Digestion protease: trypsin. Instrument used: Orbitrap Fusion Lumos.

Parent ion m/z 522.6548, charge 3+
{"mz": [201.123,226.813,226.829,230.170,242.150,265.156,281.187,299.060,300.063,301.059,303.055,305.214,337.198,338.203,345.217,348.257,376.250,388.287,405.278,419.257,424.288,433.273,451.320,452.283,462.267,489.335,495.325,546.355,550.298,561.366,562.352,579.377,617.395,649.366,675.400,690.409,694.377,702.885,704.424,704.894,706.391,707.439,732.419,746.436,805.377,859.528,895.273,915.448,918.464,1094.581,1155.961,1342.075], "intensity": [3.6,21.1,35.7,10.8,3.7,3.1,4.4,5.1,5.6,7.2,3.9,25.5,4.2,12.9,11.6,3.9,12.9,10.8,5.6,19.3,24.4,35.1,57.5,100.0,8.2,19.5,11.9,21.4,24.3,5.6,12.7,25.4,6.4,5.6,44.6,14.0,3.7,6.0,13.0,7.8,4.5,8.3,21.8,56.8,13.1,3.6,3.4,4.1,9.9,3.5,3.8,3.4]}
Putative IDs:
* [TMTpro]-QIEALQQK[TMTpro] (confidence 0.99)
Modifications: a TMTpro tag on the N-terminus and a TMTpro tag on K8 | Chemical formula: C57[13C]14H122N14[15N]4O20 | Error: -0.5 ppm | Intensity explained: 40%
Labelled peaks:
305.214 whole tag
405.278 a1
433.273 b1
451.320 y1
546.355 b2
561.366 y2-18
562.352 y2-17
579.377 y2
675.400 b3
690.409 y3-17
707.439 y3
746.436 b4
859.528 b5